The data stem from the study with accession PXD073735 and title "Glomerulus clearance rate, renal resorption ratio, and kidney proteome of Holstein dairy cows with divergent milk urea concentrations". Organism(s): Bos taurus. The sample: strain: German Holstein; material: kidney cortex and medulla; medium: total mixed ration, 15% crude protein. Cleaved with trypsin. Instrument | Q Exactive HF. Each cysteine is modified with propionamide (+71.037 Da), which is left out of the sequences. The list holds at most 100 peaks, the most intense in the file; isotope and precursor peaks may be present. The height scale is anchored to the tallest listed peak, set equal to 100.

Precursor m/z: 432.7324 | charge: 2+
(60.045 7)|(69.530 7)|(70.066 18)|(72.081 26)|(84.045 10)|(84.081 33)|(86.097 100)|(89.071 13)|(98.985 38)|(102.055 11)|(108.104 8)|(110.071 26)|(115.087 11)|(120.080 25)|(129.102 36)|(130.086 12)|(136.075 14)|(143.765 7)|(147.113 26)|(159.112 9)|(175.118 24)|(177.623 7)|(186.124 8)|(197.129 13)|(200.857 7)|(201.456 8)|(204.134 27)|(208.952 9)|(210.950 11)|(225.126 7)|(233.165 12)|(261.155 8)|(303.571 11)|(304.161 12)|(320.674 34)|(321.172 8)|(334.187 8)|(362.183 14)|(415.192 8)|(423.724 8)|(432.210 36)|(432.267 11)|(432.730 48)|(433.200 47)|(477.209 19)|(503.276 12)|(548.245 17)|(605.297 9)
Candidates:
1) (-17.03)-QIHDALGK [almost certain]
Mods: cyclisation to pyroglutamate on the N-terminus
Formula: C38H61N11O12
Calculated mass: 863.4501 Da
Precursor mass error: +0.2 ppm
Matched intensity: 52%
Bond coverage: 6 of 7
From protein: Unconventional myosin-VIIb (MYO7B, A0AAA9T0J5)
Organism: Bos taurus
Residues the ladder does not order: Q1-I2
Fragment ions:
a1: 84.05
immonium K-17: 84.08
immonium L/I: 86.10
immonium H: 110.07
y1-18: 129.10
y1-17: 130.09
y1: 147.11
y2-18: 186.12
a2: 197.13
y2: 204.13
b2: 225.13
y6^2: 320.67
a3: 334.19
b3: 362.18
precursor-18^2: 423.72
precursor^2: 432.73
b4: 477.21
y5: 503.28
b5: 548.25